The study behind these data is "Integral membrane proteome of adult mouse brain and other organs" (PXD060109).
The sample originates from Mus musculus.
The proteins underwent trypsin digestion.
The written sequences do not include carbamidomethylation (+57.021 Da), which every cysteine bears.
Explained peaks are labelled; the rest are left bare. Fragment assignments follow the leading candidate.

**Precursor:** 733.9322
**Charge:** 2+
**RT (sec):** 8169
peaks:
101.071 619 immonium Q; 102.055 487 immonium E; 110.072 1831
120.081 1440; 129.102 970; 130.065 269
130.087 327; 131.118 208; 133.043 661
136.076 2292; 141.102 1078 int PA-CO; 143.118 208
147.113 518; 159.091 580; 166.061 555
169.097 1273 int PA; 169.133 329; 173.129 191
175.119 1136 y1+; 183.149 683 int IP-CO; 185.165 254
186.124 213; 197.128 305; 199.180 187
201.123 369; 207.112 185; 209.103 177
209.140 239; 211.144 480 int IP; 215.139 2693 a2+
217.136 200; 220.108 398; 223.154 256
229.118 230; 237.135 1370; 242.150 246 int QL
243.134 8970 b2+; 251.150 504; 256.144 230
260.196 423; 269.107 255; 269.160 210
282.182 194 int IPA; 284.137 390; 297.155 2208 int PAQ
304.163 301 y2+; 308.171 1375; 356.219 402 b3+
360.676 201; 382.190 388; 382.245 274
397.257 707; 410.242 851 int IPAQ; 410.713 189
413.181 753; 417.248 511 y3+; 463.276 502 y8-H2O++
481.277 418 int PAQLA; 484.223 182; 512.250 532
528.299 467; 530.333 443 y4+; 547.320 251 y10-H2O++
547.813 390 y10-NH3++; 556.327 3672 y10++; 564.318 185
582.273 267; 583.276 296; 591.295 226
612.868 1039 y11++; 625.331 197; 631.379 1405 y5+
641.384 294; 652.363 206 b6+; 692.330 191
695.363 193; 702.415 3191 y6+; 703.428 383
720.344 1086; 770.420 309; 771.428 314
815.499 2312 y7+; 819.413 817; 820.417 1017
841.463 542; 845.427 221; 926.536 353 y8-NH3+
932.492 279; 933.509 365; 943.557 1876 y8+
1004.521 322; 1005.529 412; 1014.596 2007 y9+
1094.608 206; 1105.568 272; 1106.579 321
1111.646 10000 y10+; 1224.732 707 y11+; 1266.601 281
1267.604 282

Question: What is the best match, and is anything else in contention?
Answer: LEIPAQLATLLER
Confidence in the match: near certain
Another precursor seems to contribute: VHAPWEVLCTYAEIMHIK, 3+, precursor 733.04. Ions: 147.11 [y1+], 237.14 [b2+], 260.20 [y2+], 308.17 [b3+], 397.26 [y3+], 528.30 [y4+], 641.38 [y5+], 720.34 [b6+], 770.42 [y6+], 819.41 [b7+], 841.46 [y7+], 1004.52 [y8+], 1105.57 [y9+]